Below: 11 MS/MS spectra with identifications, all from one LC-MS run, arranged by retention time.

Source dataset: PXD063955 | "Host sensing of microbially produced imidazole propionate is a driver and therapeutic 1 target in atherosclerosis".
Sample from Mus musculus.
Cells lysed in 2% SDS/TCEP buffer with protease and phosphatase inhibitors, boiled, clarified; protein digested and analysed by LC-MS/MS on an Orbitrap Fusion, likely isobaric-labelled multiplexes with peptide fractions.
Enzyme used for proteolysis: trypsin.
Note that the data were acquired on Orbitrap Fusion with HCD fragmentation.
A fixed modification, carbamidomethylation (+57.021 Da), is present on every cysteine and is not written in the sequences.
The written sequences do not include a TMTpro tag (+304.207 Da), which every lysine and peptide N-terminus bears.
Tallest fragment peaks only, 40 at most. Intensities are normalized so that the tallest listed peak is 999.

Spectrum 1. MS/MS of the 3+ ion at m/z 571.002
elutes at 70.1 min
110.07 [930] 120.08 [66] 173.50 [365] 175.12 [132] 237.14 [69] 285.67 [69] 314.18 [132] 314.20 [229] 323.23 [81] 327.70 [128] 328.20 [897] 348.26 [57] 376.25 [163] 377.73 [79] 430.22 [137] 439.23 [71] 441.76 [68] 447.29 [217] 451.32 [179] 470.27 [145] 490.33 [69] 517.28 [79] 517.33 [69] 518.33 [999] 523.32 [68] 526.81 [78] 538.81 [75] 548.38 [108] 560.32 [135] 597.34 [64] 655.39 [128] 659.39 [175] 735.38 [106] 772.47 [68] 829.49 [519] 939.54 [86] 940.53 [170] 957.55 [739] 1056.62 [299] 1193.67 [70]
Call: AAAHVQGLVQVASR 99%
Chemical formula: C68[13C]7H128N22[15N]2O21; Measured neutral mass: 1709.984 Da
Labelled peaks:
* 518.33 = b3
* 110.07 = Imm-H
* 328.20 = b4++
* 957.55 = y9
* 829.49 = y8
* 1056.62 = y10
* 447.29 = b2
* 659.39 = y6
* 940.53 = y9-NH3
* 376.25 = b1
* 470.27 = b7++
* 560.32 = y5
* 175.12 = y1
* 655.39 = b4
* 939.54 = b7
* 377.73 = b5++
* 526.81 = b8++
* 1193.67 = y11
* 237.14 = internal-HV
* 490.33 = a3
* 772.47 = y7
* 441.76 = b6++
* 597.34 = y11++
* 348.26 = a1

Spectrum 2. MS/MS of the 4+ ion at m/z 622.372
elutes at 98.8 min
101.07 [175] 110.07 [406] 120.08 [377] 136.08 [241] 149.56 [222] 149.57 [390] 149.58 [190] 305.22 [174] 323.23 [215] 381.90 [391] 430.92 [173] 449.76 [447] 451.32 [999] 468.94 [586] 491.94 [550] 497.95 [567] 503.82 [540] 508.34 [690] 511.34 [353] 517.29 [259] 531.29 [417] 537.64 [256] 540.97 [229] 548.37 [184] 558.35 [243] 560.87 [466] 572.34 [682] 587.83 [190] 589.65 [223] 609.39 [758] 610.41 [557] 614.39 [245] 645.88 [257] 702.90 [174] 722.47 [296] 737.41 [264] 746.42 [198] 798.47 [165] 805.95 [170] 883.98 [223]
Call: KVANVVINQTASDSK 90%
Chemical formula: C90[13C]21H191N23[15N]6O33; Measured neutral mass: 2485.459 Da
Labelled peaks:
* 451.32 = y1
* 610.41 = b6++
* 560.87 = b5++
* 511.34 = b4++
* 101.07 = Imm-Q
* 305.22 = tag ion

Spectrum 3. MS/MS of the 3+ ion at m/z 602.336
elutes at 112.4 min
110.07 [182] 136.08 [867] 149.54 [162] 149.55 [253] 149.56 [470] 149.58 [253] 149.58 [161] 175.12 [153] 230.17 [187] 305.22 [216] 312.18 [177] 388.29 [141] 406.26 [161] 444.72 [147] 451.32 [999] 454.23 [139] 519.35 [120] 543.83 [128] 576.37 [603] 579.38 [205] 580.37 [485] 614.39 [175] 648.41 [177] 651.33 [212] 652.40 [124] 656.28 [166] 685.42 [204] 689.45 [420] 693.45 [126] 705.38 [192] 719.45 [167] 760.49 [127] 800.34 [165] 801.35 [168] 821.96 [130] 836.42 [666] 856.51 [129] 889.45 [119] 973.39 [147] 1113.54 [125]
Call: DSSGANIYLEK 99%
Chemical formula: C67[13C]14H131N15[15N]4O26; Measured neutral mass: 1803.986 Da
Labelled peaks:
* 451.32 = y1
* 136.08 = Imm-Y
* 836.42 = b6
* 580.37 = y2
* 305.22 = tag ion
* 651.33 = b4
* 856.51 = y4
* 693.45 = y3

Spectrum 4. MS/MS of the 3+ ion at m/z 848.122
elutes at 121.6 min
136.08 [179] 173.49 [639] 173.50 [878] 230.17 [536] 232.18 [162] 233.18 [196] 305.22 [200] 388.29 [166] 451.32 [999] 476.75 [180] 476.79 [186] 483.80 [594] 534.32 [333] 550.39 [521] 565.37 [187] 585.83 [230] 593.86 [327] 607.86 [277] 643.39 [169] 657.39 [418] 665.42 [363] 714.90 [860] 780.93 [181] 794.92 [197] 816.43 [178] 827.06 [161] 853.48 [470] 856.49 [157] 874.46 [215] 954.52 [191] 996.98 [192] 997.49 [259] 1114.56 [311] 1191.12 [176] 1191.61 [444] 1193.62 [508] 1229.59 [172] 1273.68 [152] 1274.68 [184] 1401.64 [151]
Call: GKGDTFVDCTGMDVK 99%
Chemical formula: C91[13C]21H183N21[15N]6O34S2; Measured neutral mass: 2541.344 Da
Labelled peaks:
* 451.32 = y1
* 714.90 = b8++
* 483.80 = b4++
* 550.39 = y2
* 853.48 = y5
* 657.39 = b7++
* 665.42 = y3
* 534.32 = b5++
* 1114.56 = y7
* 607.86 = b6++
* 997.49 = b13++ iso1
* 305.22 = tag ion
* 794.92 = b9++
* 996.98 = b13++
* 954.52 = y6
* 1229.59 = y8

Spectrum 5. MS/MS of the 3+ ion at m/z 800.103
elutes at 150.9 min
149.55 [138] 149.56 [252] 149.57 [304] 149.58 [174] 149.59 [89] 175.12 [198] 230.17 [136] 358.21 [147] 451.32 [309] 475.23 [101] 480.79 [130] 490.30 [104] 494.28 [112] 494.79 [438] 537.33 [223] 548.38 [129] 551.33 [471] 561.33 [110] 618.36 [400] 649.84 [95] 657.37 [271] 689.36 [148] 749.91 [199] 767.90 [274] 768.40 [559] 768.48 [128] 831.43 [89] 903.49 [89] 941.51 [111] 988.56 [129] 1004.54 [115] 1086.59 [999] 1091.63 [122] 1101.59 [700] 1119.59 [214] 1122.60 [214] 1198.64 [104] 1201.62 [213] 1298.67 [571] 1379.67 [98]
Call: GQAGPPESLGVPTAQETSVLR 90%
Chemical formula: C97[13C]7H173N27[15N]2O35; Measured neutral mass: 2397.287 Da
Labelled peaks:
* 1101.59 = y10
* 618.36 = b4
* 175.12 = y1
* 1004.54 = y9
* 561.33 = b3
* 490.30 = b2
* 1198.64 = b10
* 903.49 = y8

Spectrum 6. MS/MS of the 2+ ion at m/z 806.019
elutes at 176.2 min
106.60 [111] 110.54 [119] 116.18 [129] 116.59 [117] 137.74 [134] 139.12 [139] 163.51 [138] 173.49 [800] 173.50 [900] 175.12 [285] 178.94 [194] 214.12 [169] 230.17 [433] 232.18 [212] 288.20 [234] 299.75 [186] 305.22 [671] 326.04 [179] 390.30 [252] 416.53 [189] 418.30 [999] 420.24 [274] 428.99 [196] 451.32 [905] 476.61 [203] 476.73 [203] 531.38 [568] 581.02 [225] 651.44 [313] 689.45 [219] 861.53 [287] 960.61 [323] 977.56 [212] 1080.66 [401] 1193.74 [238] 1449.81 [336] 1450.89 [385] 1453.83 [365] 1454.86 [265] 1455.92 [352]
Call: LIGTATVSLK 99%
Chemical formula: C61[13C]14H133N13[15N]4O20; Measured neutral mass: 1610.023 Da
Labelled peaks:
* 418.30 = b1
* 451.32 = y1
* 305.22 = tag ion
* 531.38 = b2
* 1080.66 = y8
* 960.61 = b7
* 651.44 = y3
* 390.30 = a1
* 1193.74 = y9

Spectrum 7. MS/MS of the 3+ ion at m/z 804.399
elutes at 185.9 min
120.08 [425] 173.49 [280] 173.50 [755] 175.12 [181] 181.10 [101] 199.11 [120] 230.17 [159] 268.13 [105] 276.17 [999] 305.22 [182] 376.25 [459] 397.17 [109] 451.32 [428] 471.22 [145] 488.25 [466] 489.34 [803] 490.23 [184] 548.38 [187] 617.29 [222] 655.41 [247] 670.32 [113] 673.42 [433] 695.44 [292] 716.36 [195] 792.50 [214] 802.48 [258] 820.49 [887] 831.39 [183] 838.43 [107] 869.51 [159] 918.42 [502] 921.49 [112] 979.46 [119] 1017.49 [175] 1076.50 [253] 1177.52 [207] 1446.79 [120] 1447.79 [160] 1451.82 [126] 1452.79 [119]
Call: ALPSFPTSECVSDVEPDTR 99%
Chemical formula: C97[13C]7H164N24[15N]2O37S; Measured neutral mass: 2410.175 Da
Labelled peaks:
* 276.17 = y2
* 820.49 = b5
* 489.34 = b2
* 918.42 = y8
* 488.25 = y4
* 376.25 = b1
* 673.42 = b4
* 120.08 = Imm-F
* 802.48 = b5-H2O
* 655.41 = b4-H2O
* 617.29 = y5
* 792.50 = a5
* 1177.52 = y10
* 716.36 = y6
* 831.39 = y7
* 305.22 = tag ion
* 175.12 = y1
* 1017.49 = y9
* 471.22 = y4-NH3
* 199.11 = internal-PT
* 181.10 = internal-PT-H2O

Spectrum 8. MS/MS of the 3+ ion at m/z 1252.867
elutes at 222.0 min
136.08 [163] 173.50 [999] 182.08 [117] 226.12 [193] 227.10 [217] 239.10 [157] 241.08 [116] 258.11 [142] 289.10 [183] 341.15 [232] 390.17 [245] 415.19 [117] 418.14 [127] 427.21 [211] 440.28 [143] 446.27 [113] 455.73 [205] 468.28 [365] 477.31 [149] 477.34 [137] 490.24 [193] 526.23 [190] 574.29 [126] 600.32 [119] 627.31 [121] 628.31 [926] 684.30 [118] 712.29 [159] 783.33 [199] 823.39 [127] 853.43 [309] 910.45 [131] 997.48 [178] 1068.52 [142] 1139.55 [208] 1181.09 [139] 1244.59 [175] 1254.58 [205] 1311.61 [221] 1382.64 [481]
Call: YCPQGSAADGAPAGDGQGEAPEYLAYCQEEAGY 90%
Chemical formula: C154[13C]7H231N39[15N]2O59S2; Measured neutral mass: 3755.579 Da
Labelled peaks:
* 628.31 = b2
* 1382.64 = b11
* 468.28 = b1
* 853.43 = b4
* 390.17 = internal-PEY
* 341.15 = internal-DGAP
* 1311.61 = b10
* 227.10 = internal-PE
* 1139.55 = b8
* 1254.58 = b9
* 226.12 = internal-PQ
* 526.23 = internal-PAGDGQ
* 289.10 = internal-CQ
* 997.48 = b6
* 136.08 = Imm-Y
* 239.10 = y2
* 440.28 = a1
* 258.11 = internal-QE
* 1068.52 = b7
* 910.45 = b5
* 418.14 = internal-CQE
* 574.29 = internal-PEYLA
* 600.32 = a2
* 182.08 = y1

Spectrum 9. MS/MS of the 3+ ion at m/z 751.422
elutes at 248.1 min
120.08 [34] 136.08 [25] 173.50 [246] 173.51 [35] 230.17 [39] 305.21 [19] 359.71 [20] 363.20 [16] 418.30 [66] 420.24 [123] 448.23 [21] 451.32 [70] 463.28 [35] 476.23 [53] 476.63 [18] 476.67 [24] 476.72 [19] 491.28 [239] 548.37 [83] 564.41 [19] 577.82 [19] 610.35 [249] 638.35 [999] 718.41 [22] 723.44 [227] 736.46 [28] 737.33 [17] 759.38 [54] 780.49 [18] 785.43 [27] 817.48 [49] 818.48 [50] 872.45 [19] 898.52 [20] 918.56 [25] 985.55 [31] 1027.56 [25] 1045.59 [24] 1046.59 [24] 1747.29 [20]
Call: IPPPAMNEIILGANQDVR 90%
Chemical formula: C93[13C]7H167N25[15N]2O29S; Measured neutral mass: 2251.244 Da
Labelled peaks:
* 418.30 = b1
* 759.38 = y7
* 985.55 = y9
* 305.21 = tag ion
* 780.49 = b5
Probable co-eluting peptide: LNEGVVEFASYGDLK, 3+, precursor 750.41. Ions: y1 451.32, y2 564.41, b4 718.41, y4 736.46, b5 817.48, b7 1045.59

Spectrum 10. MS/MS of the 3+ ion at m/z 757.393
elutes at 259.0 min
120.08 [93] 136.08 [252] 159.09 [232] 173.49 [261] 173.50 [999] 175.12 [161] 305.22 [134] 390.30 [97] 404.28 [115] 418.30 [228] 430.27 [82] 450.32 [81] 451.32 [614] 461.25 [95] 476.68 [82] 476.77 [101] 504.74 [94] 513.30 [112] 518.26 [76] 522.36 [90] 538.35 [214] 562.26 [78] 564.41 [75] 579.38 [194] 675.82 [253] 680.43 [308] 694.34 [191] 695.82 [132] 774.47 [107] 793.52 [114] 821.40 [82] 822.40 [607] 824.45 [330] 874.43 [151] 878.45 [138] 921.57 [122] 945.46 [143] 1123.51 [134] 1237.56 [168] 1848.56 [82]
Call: VSFADPIYQAGLADDIDR 90%
Chemical formula: C95[13C]7H157N23[15N]2O33; Measured neutral mass: 2269.157 Da
Labelled peaks:
* 824.45 = b5
* 136.08 = Imm-Y
* 175.12 = y1
* 874.43 = y8
* 945.46 = y9
* 305.22 = tag ion
* 404.28 = b1
* 120.08 = Imm-F
* 518.26 = y4

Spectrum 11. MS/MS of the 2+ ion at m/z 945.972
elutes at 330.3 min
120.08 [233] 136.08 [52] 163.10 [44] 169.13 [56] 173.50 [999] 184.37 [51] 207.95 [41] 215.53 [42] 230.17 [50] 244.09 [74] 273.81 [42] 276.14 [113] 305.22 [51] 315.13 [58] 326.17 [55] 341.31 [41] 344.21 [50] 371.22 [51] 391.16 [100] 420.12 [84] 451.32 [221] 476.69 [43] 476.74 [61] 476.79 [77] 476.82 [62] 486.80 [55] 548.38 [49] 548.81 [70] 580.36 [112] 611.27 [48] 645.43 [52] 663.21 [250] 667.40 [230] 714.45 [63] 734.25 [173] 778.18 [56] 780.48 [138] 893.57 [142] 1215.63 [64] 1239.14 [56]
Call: CNSDESNLSEK 90%
Chemical formula: C64[13C]14H129N17[15N]4O30S; Measured neutral mass: 1889.929 Da
Labelled peaks:
* 667.40 = y3
* 451.32 = y1
* 780.48 = y4
* 580.36 = y2
* 305.22 = tag ion